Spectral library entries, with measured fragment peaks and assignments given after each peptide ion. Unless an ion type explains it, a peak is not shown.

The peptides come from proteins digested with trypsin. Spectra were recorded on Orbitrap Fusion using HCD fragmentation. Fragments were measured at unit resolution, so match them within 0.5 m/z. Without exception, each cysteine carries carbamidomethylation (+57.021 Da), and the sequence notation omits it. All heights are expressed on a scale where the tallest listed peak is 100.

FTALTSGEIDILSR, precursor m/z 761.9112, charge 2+
1090.60	100 "y10"
989.50	69 "y9"
302.15	49 "b3-H2O"
1091.53	48 "y10 isotope"
902.45	44 "y8"
990.50	32 "y9 isotope"
231.11	31 "b2-H2O"
1203.59	23 "y11"
320.16	23 "b3"
1274.65	20 "y12"
1275.64	19 "y12 isotope"
603.39	18 "y5"
716.45	16 "y6"
903.47	15 "y8 isotope"
249.11	15 "b2"
221.17	15 "a2"
405.25	14 "a4"
1204.61	13 "y11 isotope"
752.87	13 "parent-H2O(2+)"
488.32	13 "y4"
375.23	12 "y3"
845.47	11 "y7"
262.13	9 "y2"
717.39	8 "y6 isotope"
157.14	8 "y1-H2O"
516.30	7 "b5-H2O"
593.29	7 "a6"
628.86	7 "y12-H2O(2+)"
Reliability: near certain